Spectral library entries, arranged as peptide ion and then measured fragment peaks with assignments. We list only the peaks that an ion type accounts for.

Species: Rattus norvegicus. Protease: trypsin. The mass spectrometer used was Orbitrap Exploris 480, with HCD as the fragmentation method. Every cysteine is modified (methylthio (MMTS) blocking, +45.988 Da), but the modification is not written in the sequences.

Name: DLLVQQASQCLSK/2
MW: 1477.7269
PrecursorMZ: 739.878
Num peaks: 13
201.124 46 a2
229.118 100 b2
234.145 50 y2
342.202 100 b3
441.275 20 b4
510.732 23 y9-H2O 2+
711.313 31 y6
782.351 43 y7
893.396 19 y8-NH3
910.410 42 y8
1021.444 44 y9-NH3
1038.471 70 y9
1137.533 45 y10
Estimated confidence: probable